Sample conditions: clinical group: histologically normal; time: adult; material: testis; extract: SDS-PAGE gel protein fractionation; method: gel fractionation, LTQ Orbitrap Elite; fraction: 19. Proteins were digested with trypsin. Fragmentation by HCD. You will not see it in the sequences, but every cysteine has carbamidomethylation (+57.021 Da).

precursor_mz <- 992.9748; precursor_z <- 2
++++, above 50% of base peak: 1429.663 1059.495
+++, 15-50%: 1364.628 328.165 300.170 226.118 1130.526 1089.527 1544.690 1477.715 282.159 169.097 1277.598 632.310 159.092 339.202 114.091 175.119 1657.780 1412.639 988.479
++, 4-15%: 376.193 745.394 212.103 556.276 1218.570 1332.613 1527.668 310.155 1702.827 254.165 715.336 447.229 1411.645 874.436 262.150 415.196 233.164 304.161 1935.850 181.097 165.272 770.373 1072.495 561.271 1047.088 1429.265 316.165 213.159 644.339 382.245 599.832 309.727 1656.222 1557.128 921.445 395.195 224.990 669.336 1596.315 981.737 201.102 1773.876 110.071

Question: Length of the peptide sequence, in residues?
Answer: It contains 17 residues.

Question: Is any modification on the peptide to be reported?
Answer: Yes, namely acetylation on the N-terminus.

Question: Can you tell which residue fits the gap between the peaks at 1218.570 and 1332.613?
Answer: Observed difference: 114.043. Matching residue: asparagine (N). Residue mass: 114.043.

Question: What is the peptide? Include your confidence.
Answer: (ac)-VWLDPNETNEIANANSR - 99%

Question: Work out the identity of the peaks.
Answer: 114.091 -> a1 | 159.092 -> imm. W | 175.119 -> y1 | 212.103 -> PN internal | 262.150 -> y2 | 300.170 -> a2 | 310.155 -> b2-H2O | 328.165 -> b2 | 376.193 -> y3 | 415.196 -> WLD internal | 447.229 -> y4 | 556.276 -> b4 | 561.271 -> y5 | 632.310 -> y6 | 715.336 -> y13(2+) | 745.394 -> y7 | 874.436 -> y8 | 988.479 -> y9 | 1072.495 -> y10-NH3 | 1089.527 -> y10 | 1218.570 -> y11 | 1332.613 -> y12 | 1411.645 -> y13-H2O | 1412.639 -> y13-NH3 | 1429.663 -> y13 | 1527.668 -> y14-NH3 | 1544.690 -> y14 | 1657.780 -> y15
Probably co-isolated: VLAPQISFAPEIASEEER, 2+, precursor 993.51. Ions: 213.159 -> b2 | 304.161 -> y2 | 1059.495 -> y9 | 1130.526 -> y10 | 1277.598 -> y11 | 1364.628 -> y12 | 1477.715 -> y13 | 1702.827 -> y15